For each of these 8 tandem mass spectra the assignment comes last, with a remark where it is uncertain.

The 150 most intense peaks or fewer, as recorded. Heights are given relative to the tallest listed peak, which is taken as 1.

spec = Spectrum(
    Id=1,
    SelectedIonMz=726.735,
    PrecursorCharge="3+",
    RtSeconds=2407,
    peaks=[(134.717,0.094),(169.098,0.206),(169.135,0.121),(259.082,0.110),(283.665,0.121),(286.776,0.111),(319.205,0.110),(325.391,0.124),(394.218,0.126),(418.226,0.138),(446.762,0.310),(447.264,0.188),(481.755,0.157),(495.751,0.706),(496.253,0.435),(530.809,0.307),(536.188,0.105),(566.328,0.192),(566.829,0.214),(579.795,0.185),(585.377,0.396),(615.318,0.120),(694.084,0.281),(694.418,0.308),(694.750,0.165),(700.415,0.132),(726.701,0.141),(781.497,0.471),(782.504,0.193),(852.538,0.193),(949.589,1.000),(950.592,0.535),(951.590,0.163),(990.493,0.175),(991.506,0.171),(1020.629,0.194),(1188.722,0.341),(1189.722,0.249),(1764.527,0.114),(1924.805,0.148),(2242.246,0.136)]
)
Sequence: SRRPS(+79.97)VVQPAAPAPVPTIVR
Confidence in the match: tentative
Other contenders: S(+79.97)RRPSVVQPAAPAPVPTIVR - doubtful
Annotated peaks (first sequence): 949.589 y9, 495.751 b8^2, 950.592 y9 M+1, 781.497 y7, 496.253 b8^2 M+1, 585.377 y5, 1188.722 y12, 446.762 b8-98^2, 694.418 precursor-98^3 M+1, 530.809 b10-98^2, 694.084 precursor-98^3, 1189.722 y12 M+1, 566.829 b11-98^2 M+1, 169.098 PA internal, 1020.629 y10, 782.504 y7 M+1, 852.538 y8, 566.328 b11-98^2, 447.264 b8-98^2 M+1, 579.795 b10^2, 990.493 b8, 694.750 precursor-98^3 M+2, 951.590 y9 M+2, 283.665 b5-98^2, 615.318 b11^2

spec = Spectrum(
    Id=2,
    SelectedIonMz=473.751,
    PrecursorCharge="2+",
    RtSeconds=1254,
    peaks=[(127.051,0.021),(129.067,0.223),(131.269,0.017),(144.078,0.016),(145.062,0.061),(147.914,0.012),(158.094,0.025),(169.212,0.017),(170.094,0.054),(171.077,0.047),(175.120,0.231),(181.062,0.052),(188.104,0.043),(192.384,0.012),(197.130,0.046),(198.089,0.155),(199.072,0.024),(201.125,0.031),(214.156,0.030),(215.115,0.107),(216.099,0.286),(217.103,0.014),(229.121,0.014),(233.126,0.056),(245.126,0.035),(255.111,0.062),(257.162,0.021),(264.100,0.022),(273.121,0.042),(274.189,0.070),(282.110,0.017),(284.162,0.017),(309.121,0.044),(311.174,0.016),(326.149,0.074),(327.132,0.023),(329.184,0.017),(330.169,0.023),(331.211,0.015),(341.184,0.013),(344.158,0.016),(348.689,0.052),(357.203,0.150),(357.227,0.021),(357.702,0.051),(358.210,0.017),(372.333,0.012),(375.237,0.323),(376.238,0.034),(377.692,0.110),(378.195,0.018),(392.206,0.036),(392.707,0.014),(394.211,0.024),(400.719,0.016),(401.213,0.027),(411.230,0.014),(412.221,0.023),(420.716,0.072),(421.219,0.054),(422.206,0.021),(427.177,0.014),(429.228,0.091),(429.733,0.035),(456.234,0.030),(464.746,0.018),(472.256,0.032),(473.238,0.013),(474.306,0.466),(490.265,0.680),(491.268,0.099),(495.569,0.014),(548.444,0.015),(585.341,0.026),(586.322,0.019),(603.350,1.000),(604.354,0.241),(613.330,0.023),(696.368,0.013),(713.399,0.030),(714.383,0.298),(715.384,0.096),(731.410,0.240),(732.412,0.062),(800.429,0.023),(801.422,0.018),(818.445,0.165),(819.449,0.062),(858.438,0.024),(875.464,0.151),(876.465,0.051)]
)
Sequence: AGSQLDTVR
Confidence in the match: confident
Modifications: none | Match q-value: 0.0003
Annotated peaks: 603.350 y5, 490.265 y4, 375.237 y3, 714.383 y6-17, 216.099 b3, 604.354 y5 M+1, 731.410 y6, 175.120 y1, 129.067 b2, 818.445 y7, 198.089 b3-18, 875.464 y8, 357.203 y6-18^2, 491.268 y4 M+1, 715.384 y6-17 M+1, 429.228 y8-18^2, 326.149 b4-18, 274.189 y2, 819.449 y7 M+1, 732.412 y6 M+1, 255.111 GSQ-18 internal, 145.062 GS internal, 876.465 y8 M+1, 357.702 y6-18^2 M+1, 188.104 a3, 273.121 GSQ internal, 429.733 y8-18^2 M+1, 376.238 y3 M+1, 472.256 y4-18, 201.125 TV internal, 713.399 y6-18, 401.213 y7-17^2, 585.341 y5-18, 158.094 y1-17, 858.438 y8-17, 330.169 LDT internal, 800.429 y7-18, 327.132 b4-17, 127.051 GS-18 internal, 257.162 y2-17, 357.227 y3-18, 586.322 y5-17, 801.422 y7-17, 464.746 precursor-18^2, 329.184 SQL internal, 311.174 SQL-18 internal, 344.158 b4, 400.719 y7-18^2, 229.121 LD internal, 217.103 b3 M+1

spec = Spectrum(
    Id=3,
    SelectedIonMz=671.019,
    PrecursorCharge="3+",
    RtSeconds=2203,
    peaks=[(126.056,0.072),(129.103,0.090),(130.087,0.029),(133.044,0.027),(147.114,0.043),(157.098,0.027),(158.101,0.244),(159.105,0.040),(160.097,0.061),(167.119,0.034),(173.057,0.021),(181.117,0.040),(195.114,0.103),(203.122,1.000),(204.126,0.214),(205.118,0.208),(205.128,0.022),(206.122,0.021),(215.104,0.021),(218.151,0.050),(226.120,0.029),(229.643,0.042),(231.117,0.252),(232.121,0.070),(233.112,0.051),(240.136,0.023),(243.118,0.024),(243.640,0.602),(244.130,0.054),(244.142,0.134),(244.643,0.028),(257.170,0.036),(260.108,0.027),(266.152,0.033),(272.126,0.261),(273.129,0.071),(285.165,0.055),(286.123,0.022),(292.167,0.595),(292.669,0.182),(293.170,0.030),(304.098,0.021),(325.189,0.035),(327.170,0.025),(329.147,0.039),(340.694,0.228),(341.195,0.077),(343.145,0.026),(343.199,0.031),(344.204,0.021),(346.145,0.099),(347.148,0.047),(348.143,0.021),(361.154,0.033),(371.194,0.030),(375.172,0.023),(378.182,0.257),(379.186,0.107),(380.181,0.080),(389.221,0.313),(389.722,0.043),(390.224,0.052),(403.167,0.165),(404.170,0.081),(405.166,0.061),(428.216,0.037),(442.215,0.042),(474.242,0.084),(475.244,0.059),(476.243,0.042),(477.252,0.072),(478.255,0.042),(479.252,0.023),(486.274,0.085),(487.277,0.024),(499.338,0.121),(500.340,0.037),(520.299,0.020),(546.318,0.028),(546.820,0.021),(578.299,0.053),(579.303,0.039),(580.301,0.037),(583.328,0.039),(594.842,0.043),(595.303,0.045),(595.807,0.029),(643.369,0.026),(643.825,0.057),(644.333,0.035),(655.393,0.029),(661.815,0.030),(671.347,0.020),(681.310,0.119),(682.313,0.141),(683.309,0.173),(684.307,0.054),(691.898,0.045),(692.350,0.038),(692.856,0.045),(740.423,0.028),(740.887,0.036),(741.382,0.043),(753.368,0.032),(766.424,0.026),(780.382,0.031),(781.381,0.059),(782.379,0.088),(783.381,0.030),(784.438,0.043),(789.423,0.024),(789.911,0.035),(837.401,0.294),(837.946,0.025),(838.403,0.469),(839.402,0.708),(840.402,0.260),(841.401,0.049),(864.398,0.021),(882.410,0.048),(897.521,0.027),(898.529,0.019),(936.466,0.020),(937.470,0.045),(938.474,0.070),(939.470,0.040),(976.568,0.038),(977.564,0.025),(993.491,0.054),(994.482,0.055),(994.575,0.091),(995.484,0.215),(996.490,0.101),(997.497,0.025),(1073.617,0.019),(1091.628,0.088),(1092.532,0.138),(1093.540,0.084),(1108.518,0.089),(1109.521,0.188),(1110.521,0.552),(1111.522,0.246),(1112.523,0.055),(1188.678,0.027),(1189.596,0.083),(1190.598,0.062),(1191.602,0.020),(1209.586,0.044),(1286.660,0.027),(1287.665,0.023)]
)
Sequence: AAPPPPPPPPPLESS(+79.97)PRVK
Confidence in the match: leaning
Other contenders: AAPPPPPPPPPLES(+79.97)SPRVK - doubtful
Annotated peaks (first sequence): 995.484 y8, 1092.532 y9, 499.338 y4, 996.490 y8 M+1, 994.575 y9-98, 129.103 y1-18, 1091.628 y10-98, 1093.540 y9 M+1, 1189.596 y10, 1190.598 y10 M+1, 643.825 y11^2, 882.410 y7, 692.856 y12^2 M+1, 595.303 y10^2, 691.898 y13-98^2, 147.114 y1, 594.842 y11-98^2, 741.382 y13^2 M+1, 784.438 y7-98, 692.350 y12^2, 500.340 y4 M+1, 740.887 y13^2, 753.368 y6, 595.807 y10^2 M+1, 655.393 y6-98, 130.087 y1-17, 740.423 y14-98^2, 546.318 y10-98^2, 897.521 y8-98, 1188.678 y11-98, 1286.660 y11, 643.369 y12-98^2, 837.946 y15^2, 997.497 y8 M+2, 789.423 y14^2, 240.136 b3, 1287.665 y11 M+1, 864.398 y7-18, 546.820 y10-98^2 M+1, 1191.602 y10 M+2, 898.529 y8-98 M+1

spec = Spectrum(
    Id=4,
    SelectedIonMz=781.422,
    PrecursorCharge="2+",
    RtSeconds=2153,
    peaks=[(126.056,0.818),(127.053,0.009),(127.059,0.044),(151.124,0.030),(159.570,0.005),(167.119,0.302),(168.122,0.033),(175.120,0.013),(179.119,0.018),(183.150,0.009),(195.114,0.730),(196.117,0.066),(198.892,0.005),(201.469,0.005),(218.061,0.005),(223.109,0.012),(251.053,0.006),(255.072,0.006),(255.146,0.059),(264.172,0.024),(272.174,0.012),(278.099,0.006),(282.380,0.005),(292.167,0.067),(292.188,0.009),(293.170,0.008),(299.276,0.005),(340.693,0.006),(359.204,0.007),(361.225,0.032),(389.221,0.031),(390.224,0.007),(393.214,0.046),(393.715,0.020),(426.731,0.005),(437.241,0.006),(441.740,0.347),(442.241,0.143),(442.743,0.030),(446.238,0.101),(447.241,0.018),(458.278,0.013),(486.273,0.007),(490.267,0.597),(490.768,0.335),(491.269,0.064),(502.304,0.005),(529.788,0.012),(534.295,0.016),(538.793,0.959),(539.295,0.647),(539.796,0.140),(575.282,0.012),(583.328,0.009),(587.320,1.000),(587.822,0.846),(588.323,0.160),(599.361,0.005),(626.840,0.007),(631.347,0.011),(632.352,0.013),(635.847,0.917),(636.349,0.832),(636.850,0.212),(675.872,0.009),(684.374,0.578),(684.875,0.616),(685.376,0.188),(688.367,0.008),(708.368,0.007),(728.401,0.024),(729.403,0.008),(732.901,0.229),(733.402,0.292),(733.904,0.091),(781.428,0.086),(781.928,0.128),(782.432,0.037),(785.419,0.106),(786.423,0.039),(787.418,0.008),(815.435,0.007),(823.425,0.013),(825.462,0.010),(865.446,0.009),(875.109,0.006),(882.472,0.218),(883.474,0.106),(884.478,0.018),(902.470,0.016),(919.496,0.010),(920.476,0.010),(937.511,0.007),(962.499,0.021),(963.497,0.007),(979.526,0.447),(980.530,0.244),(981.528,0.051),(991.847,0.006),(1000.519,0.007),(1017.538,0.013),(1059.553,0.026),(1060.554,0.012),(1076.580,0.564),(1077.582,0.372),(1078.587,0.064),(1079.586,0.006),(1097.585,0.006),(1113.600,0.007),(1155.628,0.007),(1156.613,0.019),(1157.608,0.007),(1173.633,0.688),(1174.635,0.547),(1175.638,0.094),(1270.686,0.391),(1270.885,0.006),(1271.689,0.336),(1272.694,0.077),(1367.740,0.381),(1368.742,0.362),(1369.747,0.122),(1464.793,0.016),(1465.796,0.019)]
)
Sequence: PPPPPPPPPLESSPR
Confidence in the match: confident
Modifications: none | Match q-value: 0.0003
Annotated peaks: 587.320 y11^2, 538.793 y10^2, 635.847 y12^2, 587.822 y11^2 M+1, 636.349 y12^2 M+1, 195.114 b2, 1173.633 y11, 539.295 y10^2 M+1, 684.875 y13^2 M+1, 490.267 y9^2, 684.374 y13^2, 1076.580 y10, 1174.635 y11 M+1, 979.526 y9, 1270.686 y12, 1367.740 y13, 1077.582 y10 M+1, 1368.742 y13 M+1, 441.740 y8^2, 1271.689 y12 M+1, 490.768 y9^2 M+1, 167.119 a2, 733.402 y14^2 M+1, 980.530 y9 M+1, 732.901 y14^2, 882.472 y8, 636.850 y12^2 M+2, 685.376 y13^2 M+2, 588.323 y11^2 M+2, 442.241 y8^2 M+1, 539.796 y10^2 M+2, 781.928 precursor^2 M+1, 1369.747 y13 M+2, 785.419 y7, 883.474 y8 M+1, 446.238 y4, 1175.638 y11 M+2, 733.904 y14^2 M+2, 781.428 precursor^2, 1272.694 y12 M+2, 292.167 b3, 196.117 b2 M+1, 491.269 y9^2 M+2, 1078.587 y10 M+2, 255.146 y2-17, 981.528 y9 M+2, 393.214 y7^2, 786.423 y7 M+1, 782.432 precursor^2 M+2, 168.122 a2 M+1, 361.225 a4, 389.221 b4, 442.743 y8^2 M+2, 1059.553 y10-17, 264.172 a3, 962.499 y9-17, 393.715 y7^2 M+1, 1156.613 y11-17, 1465.796 y14 M+1, 447.241 y4 M+1, 884.478 y8 M+2, 1464.793 y14, 534.295 PPPLE internal, 175.120 y1, 458.278 a5, 575.282 y5, 272.174 y2, 1060.554 y10-17 M+1, 529.788 y10-18^2, 631.347 PPPPLE internal, 865.446 y8-17, 583.328 b6, 293.170 b3 M+1, 688.367 y6, 1155.628 y11-18, 963.497 y9-17 M+1, 626.840 y12-18^2, 1157.608 y11-17 M+1, 486.273 b5, 359.204 y3, 390.224 b4 M+1, 1079.586 y10 M+3, 437.241 PPLE internal, 599.361 PPPPPL internal, 502.304 PPPPL internal

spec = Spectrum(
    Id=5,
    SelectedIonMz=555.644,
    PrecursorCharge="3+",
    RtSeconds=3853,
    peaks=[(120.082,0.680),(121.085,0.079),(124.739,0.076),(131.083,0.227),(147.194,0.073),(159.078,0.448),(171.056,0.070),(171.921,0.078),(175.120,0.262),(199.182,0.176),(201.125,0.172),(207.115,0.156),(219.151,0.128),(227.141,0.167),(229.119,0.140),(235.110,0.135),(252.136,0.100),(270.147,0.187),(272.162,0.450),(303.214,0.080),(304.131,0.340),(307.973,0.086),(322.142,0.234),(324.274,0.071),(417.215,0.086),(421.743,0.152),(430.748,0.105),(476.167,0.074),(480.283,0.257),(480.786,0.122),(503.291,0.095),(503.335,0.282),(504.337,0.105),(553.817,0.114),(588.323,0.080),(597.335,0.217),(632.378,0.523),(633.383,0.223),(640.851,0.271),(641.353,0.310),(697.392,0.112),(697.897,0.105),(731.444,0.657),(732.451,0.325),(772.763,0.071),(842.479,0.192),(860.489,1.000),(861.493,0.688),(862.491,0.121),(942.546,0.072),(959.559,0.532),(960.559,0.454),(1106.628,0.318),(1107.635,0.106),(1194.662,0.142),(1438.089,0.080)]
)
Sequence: TGLLSSFVEVESIKR
Confidence in the match: confident
Modifications: none | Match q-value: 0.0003
Annotated peaks: 860.489 y7, 861.493 y7 M+1, 120.082 immonium F, 731.444 y6, 959.559 y8, 632.378 y5, 960.559 y8 M+1, 272.162 b3, 159.078 b2, 304.131 SSF-18 internal, 732.451 y6 M+1, 1106.628 y9, 641.353 y11^2 M+1, 503.335 y4, 640.851 y11^2, 175.120 y1, 480.283 y8^2, 322.142 SSF internal, 131.083 a2, 633.383 y5 M+1, 597.335 y10^2, 842.479 y7-18, 201.125 LS internal, 207.115 SF-28 internal, 421.743 y7-18^2, 229.119 VE internal, 235.110 SF internal, 480.786 y8^2 M+1, 862.491 y7 M+2, 553.817 y9^2, 697.392 y12^2, 1107.635 y9 M+1, 430.748 y7^2, 504.337 y4 M+1, 697.897 y12^2 M+1, 588.323 y10-18^2, 303.214 y2, 121.085 immonium F M+1

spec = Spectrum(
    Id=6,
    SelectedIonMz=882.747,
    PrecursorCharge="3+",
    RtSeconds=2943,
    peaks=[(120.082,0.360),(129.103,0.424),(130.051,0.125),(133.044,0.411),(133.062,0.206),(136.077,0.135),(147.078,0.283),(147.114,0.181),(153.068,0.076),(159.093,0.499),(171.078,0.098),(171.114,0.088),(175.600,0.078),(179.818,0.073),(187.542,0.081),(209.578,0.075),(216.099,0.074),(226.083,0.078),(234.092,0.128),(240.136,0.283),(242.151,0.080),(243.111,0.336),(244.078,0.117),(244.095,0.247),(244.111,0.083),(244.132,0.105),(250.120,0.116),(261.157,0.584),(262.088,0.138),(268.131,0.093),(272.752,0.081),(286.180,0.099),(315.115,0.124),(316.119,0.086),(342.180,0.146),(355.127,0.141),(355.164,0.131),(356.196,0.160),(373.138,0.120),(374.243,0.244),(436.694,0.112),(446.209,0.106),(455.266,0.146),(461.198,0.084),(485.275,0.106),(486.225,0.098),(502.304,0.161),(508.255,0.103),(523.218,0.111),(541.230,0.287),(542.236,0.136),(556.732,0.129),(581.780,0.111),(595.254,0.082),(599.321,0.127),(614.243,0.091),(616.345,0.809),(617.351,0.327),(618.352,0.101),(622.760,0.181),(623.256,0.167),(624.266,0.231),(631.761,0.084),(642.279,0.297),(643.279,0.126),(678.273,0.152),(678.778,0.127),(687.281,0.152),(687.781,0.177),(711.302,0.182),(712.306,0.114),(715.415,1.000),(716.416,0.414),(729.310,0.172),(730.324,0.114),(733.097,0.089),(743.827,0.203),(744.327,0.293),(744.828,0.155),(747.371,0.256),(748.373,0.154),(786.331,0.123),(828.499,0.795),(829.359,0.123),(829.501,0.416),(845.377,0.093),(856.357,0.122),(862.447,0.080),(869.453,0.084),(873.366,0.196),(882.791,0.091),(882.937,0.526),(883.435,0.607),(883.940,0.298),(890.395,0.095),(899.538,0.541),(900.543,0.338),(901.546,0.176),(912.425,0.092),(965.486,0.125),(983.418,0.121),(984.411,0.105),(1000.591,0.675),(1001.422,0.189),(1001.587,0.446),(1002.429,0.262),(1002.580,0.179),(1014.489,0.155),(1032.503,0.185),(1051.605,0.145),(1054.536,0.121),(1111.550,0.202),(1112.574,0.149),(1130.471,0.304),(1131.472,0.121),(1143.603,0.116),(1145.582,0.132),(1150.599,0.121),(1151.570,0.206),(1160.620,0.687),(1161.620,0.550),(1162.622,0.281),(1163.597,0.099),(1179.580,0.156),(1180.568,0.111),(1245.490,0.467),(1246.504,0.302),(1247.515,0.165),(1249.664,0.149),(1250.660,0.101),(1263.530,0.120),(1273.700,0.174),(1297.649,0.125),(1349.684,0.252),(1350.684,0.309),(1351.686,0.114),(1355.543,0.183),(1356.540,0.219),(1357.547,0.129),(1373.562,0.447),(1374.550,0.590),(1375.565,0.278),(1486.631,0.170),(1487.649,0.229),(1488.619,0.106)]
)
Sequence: none found

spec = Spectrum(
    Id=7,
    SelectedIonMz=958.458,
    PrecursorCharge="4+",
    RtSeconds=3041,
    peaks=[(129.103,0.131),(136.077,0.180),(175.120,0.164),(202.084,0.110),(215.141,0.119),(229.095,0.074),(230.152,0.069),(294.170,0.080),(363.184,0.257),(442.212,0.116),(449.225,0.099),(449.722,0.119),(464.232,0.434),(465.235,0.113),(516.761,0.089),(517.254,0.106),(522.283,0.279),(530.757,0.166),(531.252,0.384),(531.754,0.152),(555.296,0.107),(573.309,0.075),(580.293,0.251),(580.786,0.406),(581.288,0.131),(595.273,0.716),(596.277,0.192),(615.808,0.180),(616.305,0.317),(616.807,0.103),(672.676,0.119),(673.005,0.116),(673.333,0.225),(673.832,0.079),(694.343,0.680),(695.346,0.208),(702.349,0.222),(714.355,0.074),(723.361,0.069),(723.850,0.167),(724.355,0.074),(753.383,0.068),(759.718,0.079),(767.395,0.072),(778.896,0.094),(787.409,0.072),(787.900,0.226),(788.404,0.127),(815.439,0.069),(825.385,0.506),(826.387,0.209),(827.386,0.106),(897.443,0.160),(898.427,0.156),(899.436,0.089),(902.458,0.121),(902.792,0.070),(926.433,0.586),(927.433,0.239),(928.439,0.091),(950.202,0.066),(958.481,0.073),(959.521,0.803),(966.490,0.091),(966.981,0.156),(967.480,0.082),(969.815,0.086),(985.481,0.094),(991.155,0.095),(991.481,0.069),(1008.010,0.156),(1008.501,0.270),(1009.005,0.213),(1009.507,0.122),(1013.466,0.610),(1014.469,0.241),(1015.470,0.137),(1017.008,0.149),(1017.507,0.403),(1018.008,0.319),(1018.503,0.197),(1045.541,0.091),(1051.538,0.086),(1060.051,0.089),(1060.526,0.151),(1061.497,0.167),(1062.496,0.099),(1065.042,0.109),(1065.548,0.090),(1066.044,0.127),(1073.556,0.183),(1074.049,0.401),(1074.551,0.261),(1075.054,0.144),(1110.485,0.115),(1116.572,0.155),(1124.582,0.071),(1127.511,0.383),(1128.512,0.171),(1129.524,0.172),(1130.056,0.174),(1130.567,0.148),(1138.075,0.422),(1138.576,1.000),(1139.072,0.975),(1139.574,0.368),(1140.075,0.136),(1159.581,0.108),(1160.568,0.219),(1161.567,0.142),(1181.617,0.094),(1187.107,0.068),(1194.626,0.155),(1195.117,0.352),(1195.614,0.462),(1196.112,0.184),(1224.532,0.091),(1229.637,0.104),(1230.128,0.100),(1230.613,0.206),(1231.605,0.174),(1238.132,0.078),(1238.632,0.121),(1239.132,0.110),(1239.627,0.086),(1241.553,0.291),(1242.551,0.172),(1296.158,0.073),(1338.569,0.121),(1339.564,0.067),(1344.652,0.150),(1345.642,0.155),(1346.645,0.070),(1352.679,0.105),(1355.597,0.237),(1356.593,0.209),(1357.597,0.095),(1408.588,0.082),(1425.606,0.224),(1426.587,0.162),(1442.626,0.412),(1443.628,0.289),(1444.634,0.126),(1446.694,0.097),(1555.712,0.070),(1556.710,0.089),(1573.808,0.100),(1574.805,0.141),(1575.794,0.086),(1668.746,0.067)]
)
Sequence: HRLN(+0.98)STGMYVANTKPGGFTIEISNNNSTMVMTGMR
Confidence in the match: fairly confident
Modifications: deamidation on N4 | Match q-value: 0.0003
Annotated peaks: 1138.576 b21^2, 1139.072 b21^2 M+1, 595.273 y5, 694.343 y6, 1013.466 y9, 926.433 y8, 825.385 y7, 1195.614 b22^2 M+1, 464.232 y4, 1442.626 y13, 580.786 b10^2, 1017.507 b19^2, 1074.049 b20^2, 531.252 b9^2, 1127.511 y10, 1139.574 b21^2 M+2, 1195.117 b22^2, 1018.008 b19^2 M+1, 616.305 b11^2, 1241.553 y11, 1443.628 y13 M+1, 522.283 b4, 1008.501 b19-18^2, 1074.551 b20^2 M+1, 363.184 y3, 1014.469 y9 M+1, 927.433 y8 M+1, 1355.597 y12, 787.900 b14^2, 673.333 b12^2, 1425.606 y13-17, 1160.568 b10, 1009.005 b19-18^2 M+1, 1356.593 y12 M+1, 826.387 y7 M+1, 695.346 y6 M+1, 1018.503 b19^2 M+2, 596.277 y5 M+1, 1196.112 b22^2 M+2, 136.077 immonium Y, 1130.056 b21-17^2, 1129.524 y10 M+2, 1242.551 y11 M+1, 1128.512 y10 M+1, 1061.497 b9, 723.850 b13^2, 175.120 y1, 966.981 b18^2, 898.427 b8, 1345.642 b12, 531.754 b9^2 M+1, 1130.567 b21-17^2 M+1, 1075.054 b20^2 M+2, 1161.567 b10 M+1, 1015.470 y9 M+2, 1140.075 b21^2 M+3, 581.288 b10^2 M+1, 1066.044 b20-18^2 M+2, 788.404 b14^2 M+1, 1444.634 y13 M+2, 1009.507 b19-18^2 M+2, 1338.569 y12-17, 449.722 b8^2, 215.141 TI internal, 1110.485 y10-17, 465.235 y4 M+1, 202.084 SN internal, 1065.042 b20-18^2, 827.386 y7 M+2, 1352.679 b25^2, 616.807 b11^2 M+1, 449.225 b12^3, 1062.496 b9 M+1, 1446.694 b13, 1357.597 y12 M+2, 778.896 b14-18^2, 1224.532 y11-17, 928.439 y8 M+2, 1065.548 b20-18^2 M+1, 1556.710 y14 M+1, 899.436 b8 M+1, 967.480 b18^2 M+1, 294.170 b2, 673.832 b12^2 M+1, 573.309 PGGFTI internal, 724.355 b13^2 M+1, 229.095 NN internal, 1346.645 b12 M+1, 1555.712 y14, 230.152 TK internal, 1339.564 y12-17 M+1

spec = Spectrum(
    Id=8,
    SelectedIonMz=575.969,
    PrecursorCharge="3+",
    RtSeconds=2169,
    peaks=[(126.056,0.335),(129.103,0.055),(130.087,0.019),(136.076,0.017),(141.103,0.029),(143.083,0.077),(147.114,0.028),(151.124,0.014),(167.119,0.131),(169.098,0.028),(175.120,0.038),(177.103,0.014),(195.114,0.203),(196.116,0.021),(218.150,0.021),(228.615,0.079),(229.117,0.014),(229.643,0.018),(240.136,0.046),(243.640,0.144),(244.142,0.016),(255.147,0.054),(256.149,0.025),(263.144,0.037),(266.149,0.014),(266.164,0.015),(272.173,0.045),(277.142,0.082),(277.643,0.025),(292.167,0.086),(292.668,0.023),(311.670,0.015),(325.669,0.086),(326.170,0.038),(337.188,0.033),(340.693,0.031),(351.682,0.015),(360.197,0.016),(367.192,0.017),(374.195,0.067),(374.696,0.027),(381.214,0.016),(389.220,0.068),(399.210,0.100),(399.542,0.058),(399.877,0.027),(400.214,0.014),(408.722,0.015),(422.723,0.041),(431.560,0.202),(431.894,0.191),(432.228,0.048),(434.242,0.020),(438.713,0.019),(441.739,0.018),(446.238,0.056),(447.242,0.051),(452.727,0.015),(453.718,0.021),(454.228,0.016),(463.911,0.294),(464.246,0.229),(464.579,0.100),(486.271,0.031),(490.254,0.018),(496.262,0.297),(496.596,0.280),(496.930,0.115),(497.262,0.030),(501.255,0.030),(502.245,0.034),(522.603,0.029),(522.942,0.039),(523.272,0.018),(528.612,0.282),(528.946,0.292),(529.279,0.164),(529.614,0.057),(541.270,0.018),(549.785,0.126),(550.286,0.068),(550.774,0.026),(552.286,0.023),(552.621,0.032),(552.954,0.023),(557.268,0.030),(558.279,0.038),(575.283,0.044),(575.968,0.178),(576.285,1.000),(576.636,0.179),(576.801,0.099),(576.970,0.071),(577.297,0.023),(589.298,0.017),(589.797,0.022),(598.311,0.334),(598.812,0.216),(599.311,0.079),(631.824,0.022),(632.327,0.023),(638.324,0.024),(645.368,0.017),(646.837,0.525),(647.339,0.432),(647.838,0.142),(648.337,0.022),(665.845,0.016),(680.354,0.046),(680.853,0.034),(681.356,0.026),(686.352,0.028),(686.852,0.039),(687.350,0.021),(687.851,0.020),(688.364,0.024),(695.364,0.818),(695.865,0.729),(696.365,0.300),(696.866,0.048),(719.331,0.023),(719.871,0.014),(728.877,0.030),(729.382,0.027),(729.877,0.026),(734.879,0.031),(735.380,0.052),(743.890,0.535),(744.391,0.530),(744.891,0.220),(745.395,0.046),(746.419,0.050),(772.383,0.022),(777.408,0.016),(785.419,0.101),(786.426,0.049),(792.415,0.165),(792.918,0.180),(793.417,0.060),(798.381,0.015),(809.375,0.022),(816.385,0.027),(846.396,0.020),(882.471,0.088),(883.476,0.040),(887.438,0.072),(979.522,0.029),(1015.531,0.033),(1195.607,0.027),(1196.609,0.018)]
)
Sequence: no reliable match

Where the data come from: The sample was digested using trypsin. Instrument: Orbitrap Exploris 480, HCD.